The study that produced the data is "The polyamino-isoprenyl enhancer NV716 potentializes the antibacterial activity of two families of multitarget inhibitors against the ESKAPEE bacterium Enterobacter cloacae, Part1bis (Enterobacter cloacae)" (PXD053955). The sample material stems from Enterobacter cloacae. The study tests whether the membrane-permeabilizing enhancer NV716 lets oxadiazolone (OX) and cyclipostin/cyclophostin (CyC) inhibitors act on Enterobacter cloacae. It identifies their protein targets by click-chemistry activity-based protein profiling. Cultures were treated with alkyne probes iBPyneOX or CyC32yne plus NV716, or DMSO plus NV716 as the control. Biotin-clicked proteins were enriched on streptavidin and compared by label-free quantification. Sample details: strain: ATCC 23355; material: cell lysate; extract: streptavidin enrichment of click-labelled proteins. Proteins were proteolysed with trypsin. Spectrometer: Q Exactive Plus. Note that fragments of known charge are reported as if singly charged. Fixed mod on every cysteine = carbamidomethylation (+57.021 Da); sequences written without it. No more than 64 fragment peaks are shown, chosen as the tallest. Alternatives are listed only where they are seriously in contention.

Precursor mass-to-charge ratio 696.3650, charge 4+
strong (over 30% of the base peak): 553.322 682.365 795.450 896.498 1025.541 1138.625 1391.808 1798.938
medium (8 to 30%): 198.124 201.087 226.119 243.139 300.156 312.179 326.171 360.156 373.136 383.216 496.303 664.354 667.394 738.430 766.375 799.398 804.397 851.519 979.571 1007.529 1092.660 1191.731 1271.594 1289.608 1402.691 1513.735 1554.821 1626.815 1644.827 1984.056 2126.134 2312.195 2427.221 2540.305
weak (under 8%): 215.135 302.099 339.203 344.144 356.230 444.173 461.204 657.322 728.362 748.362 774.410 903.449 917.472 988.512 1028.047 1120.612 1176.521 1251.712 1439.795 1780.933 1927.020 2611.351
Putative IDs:
  [Carbamyl]-KAIDDAAAGKPFDTSLLETLEGLAHR (prob. 80%)
  K[Carbamyl]AIDDAAAGKPFDTSLLETLEGLAHR (prob. 5%)
Positional isomers that this scan does not fully resolve.
Observed mass: 2781.431 Da
Ions assigned, taking the likeliest candidate:
m/z 682.365: y6
m/z 1025.541: y9
m/z 553.322: y5
m/z 896.498: y8
m/z 1798.938: y16
m/z 795.450: y7
m/z 1138.625: y10
m/z 2427.221: y23
m/z 1513.735: b15-H2O
m/z 383.216: y3
m/z 2540.305: y24
m/z 1007.529: y9-H2O
m/z 300.156: AID internal
m/z 2126.134: y20
m/z 1984.056: y18
m/z 226.119: b2-NH3
m/z 1626.815: b16-H2O
m/z 664.354: y6-H2O
m/z 2312.195: y22
m/z 373.136: DDAA internal
m/z 312.179: y2
m/z 1644.827: b16
m/z 766.375: b15(2+)
m/z 799.398: b8
m/z 496.303: y4
m/z 360.156: PFD internal
m/z 1554.821: y14
m/z 339.203: b3-NH3
m/z 728.362: b7
m/z 356.230: b3
m/z 1120.612: y10-H2O
m/z 1927.020: y17
m/z 657.322: b6
m/z 1780.933: y16-H2O
m/z 1028.047: y19(2+)
m/z 302.099: DDA internal
m/z 1439.795: y13
m/z 344.144: IDD internal
m/z 2611.351: y25
m/z 1251.712: y11
m/z 461.204: PFDT internal